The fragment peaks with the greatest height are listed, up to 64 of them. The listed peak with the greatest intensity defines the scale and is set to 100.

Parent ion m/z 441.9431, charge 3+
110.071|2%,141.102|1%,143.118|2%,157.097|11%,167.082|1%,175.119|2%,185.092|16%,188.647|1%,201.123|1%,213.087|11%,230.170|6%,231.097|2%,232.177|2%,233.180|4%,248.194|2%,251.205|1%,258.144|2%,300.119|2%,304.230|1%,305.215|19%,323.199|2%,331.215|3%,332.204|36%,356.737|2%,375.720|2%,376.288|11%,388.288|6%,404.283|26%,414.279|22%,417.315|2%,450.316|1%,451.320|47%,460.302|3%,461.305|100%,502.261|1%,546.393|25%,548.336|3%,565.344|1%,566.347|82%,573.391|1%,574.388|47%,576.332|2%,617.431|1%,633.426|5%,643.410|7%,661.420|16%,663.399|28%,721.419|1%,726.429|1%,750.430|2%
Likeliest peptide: [TMTpro]-VGISPDK[TMTpro]
How sure: confident
Elemental formula: C47[13C]14H104N10[15N]4O17 | Explained intensity: 87% | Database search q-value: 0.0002 | Source protein: Glycine--tRNA ligase (GARS1, P41250) | Position in protein: 420-426 | Taxon: Homo sapiens | Order not fixed by the main ion series: none
What each peak is:
y1+: 451.320
y2+: 566.347
y3+: 663.399
y3++: 332.204
y4+: 750.430
y4++: 375.720
b1+: 404.283
b2+: 461.305
b3+: 574.388
b4+: 661.420
y2-H2O+: 548.336
y3-H2O++: 323.199
b4-H2O+: 643.410
a1+: 376.288
a3+: 546.393
a4+: 633.426
internal SP-CO: 157.097
internal SP-H2O: 167.082
internal SP: 185.092
internal IS: 201.123
internal PD: 213.087
internal GIS: 258.144
internal SPD: 300.119
intact tag: 305.215

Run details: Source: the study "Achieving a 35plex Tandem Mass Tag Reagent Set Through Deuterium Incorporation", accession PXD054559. Derived from Homo sapiens. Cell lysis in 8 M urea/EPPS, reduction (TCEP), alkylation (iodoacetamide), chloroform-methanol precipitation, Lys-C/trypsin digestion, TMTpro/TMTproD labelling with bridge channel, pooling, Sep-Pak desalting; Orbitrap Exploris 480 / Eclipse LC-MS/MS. Experimental condition: material: cells. Protease for the digest: trypsin. Method used for fragmentation: HCD.